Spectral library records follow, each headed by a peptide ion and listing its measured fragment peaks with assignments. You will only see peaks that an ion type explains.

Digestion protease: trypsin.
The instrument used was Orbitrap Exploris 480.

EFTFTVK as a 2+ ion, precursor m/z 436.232
120.081:1.000 <immonium F>
129.102:0.379 <y1-H2O+>
130.086:0.269 <y1-NH3+>
147.113:0.618 <y1+>
246.181:0.377 <y2+>
249.124:0.444 <a2+>
259.108:0.100 <b2-H2O+>
277.119:0.096 <b2+>
347.229:0.448 <y3+>
350.169:0.118 <a3+>
360.155:0.097 <b3-H2O+>
476.287:0.135 <y4-H2O+>
494.297:0.457 <y4+>
577.336:0.096 <y5-H2O+>
595.345:0.630 <y5+>
742.414:0.044 <y6+>
Probability: 0.99

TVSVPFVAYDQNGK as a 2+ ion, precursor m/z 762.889
120.081:0.050 <immonium F>
129.102:0.054 <y1-H2O+>
130.086:0.012 <y1-NH3+>
136.076:0.054 <immonium Y>
147.113:0.032 <y1+>
169.133:0.010 <int(VP-CO)>
173.128:0.283 <a2+>
187.108:0.021 <y2-NH3+>
197.129:0.017 <int(VP)>
201.123:0.223 <b2+>
217.134:0.067 <int(PF-CO)>
245.129:0.101 <int(PF)>
270.145:0.371 <b3-H2O+>
288.156:0.160 <b3+>
318.177:0.033 <y3+>
344.197:0.069 <int(VPF)>
369.213:0.075 <b4-H2O+>
415.234:0.051 <int(PFVA)>
428.224:0.014 <y4-H2O+>
429.208:0.044 <y4-NH3+>
446.236:0.064 <y4+>
544.233:0.022 <y5-NH3+>
561.263:0.106 <y5+>
578.299:0.019 <int(PFVAY)>
693.324:0.057 <int(PFVAYD)>
707.300:0.019 <y6-NH3+>
724.325:0.135 <y6+>
778.340:0.025 <y7-NH3+>
795.363:0.239 <y7+>
877.407:0.017 <y8-NH3+>
894.431:0.170 <y8+>
1041.500:0.094 <y9+>
1120.540:0.024 <y10-H2O+>
1121.529:0.106 <y10-NH3+>
1138.552:1.000 <y10+>
1237.621:0.023 <y11+>
1324.651:0.100 <y12+>
Probability: 0.99

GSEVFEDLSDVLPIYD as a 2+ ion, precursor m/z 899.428
120.081:0.125 <immonium F>
127.050:0.052 <b2-H2O+>
136.076:0.886 <immonium Y>
145.061:0.040 <b2+>
183.113:0.030 <int(LS-H2O)>
183.149:0.743 <int(LP-CO)>
201.124:0.039 <int(LS)>
211.144:0.644 <int(LP)>
229.118:0.067 <int(EV)>
249.160:0.059 <int(IY-CO)>
256.093:0.200 <b3-H2O+>
274.104:0.201 <b3+>
277.119:0.034 <int(FE)>
277.155:0.071 <int(IY)>
297.108:0.706 <y2+>
302.135:0.053 <int(SDV)>
316.150:0.055 <int(SEV)>
324.228:0.043 <int(LPI)>
345.177:0.071 <a4+>
355.162:0.033 <b4-H2O+>
373.172:0.149 <b4+>
374.207:0.252 <int(PIY)>
392.146:0.107 <int(FED)>
410.193:0.053 <y3+>
415.218:0.064 <int(LSDV)>
431.177:0.045 <int(DLSD)>
487.293:0.031 <int(LPIY)>
489.234:0.036 <y4-H2O+>
491.215:0.039 <int(VFED)>
492.246:0.041 <a5+>
505.230:0.044 <int(EVFE)>
507.245:1.000 <y4+>
520.240:0.053 <b5+>
620.328:0.183 <y5+>
631.272:0.028 <b6-H2O+>
649.283:0.060 <b6+>
746.302:0.050 <b7-H2O+>
764.308:0.091 <b7+>
849.396:0.032 <a8+>
859.384:0.080 <b8-H2O+>
877.392:0.209 <b8+>
946.416:0.043 <b9-H2O+>
964.428:0.047 <b9+>
1061.445:0.067 <b10-H2O+>
1079.455:0.172 <b10+>
1160.518:0.099 <b11-H2O+>
1178.521:0.212 <b11+>
1273.601:0.059 <b12-H2O+>
1291.606:0.103 <b12+>
Probability: 0.99

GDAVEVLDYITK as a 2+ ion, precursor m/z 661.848
129.102:0.166 <y1-H2O+>
136.076:0.152 <immonium Y>
147.113:0.082 <y1+>
173.056:0.086 <b2+>
216.098:0.078 <a3+>
244.093:0.629 <b3+>
248.161:0.176 <y2+>
315.167:0.132 <a4+>
343.161:0.089 <b4+>
361.245:0.117 <y3+>
472.205:0.052 <b5+>
524.307:0.197 <y4+>
639.335:0.252 <y5+>
752.419:0.467 <y6+>
851.486:0.499 <y7+>
962.520:0.186 <y8-H2O+>
980.529:1.000 <y8+>
1079.596:0.130 <y9+>
Probability: 0.99